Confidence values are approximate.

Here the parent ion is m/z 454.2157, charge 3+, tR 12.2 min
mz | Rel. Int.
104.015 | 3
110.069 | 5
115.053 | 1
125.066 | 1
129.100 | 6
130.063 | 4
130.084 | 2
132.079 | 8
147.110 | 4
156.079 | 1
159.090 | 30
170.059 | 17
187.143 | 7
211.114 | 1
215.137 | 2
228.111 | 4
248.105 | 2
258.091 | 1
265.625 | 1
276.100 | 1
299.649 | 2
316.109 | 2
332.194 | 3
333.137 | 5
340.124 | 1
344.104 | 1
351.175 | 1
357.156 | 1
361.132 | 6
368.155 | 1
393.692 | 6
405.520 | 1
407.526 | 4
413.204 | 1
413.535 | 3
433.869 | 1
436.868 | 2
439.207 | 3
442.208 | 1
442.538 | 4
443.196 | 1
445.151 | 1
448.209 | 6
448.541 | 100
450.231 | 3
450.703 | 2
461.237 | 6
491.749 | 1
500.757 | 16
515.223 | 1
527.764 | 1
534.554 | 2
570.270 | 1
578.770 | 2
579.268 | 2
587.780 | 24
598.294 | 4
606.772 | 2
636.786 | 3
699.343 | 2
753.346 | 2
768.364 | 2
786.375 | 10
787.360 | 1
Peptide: WC[Propionamide]TISTHEANK
ID confidence: 90%
Other possibilities: none close
PTMs: propionamide on C2; Precursor mass error: +0.8 ppm; Explained intensity: 74%; Backbone bonds with an ion: 9 of 10; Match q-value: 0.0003; Source protein: Serotransferrin (TF, Q29443); Neutral mass: 1359.625 Da; Order not shown by the fragments: A9-N10
What each peak is:
- y1, 147.110
- y3, 332.194
- y4, 461.237
- y5, 598.294
- y5^2, 299.649
- y6, 699.343
- y7, 786.375
- y7^2, 393.692
- y8^2, 450.231
- y9^2, 500.757
- y10^2, 587.780
- b2, 361.132
- b7^2, 450.703
- b8^2, 515.223
- y1-NH3, 130.084
- y7-H2O, 768.364
- y9-H2O^2, 491.749
- y10-H2O^2, 578.770
- y10-NH3^2, 579.268
- a2, 333.137
- p-H2O^3, 448.209
- p-NH3^3, 448.541
- internal-TI-CO, 187.143
- internal-TI, 215.137
- internal-C[Propionamide]T-CO, 248.105
- internal-C[Propionamide]T-H2O, 258.091
- internal-C[Propionamide]T, 276.100
- internal-THE, 368.155
- H immonium, 110.069
- W immonium, 159.090

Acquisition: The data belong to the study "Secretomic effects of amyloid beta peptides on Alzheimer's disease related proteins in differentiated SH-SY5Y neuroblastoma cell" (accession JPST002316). The sample originates from Homo sapiens. The sample: strain: SH-SY5Y; material: culture medium (secretome); differentiation: retinoic acid and BDNF; dose: 100 µg/mL; medium: DMEM with 10% FBS; method: nanoLC ZenoTOF 7600 DDA. Digested with trypsin. For these spectra the fragmentation method was HCD.